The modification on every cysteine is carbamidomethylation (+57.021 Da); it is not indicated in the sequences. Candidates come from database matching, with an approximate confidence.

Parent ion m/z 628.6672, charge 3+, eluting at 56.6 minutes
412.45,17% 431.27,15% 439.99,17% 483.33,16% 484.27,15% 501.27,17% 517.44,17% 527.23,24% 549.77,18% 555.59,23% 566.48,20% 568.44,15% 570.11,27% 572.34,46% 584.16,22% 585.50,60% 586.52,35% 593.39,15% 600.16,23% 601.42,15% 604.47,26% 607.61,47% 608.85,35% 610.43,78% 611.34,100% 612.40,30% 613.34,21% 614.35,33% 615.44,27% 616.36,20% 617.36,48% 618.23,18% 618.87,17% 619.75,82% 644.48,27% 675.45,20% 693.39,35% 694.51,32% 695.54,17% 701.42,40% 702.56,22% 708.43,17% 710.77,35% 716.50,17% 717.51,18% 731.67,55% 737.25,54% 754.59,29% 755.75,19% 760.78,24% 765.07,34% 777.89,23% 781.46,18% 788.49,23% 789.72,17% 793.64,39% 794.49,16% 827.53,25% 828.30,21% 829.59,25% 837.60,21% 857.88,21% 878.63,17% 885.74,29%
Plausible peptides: none found
Observed mass: 1882.980 Da

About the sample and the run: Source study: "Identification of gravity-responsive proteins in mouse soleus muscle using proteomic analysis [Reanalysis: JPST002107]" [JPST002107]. The sample comes from Mus musculus. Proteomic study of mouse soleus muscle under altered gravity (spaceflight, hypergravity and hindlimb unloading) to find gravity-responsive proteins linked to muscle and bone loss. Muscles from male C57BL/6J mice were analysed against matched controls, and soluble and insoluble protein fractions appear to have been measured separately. Recorded for this sample: strain: C57BL/6J; material: soleus muscle; treatment: hypergravity. Digest: trypsin. Recorded on LTQ Orbitrap Elite. Fragment m/z values are accurate only to about 0.5.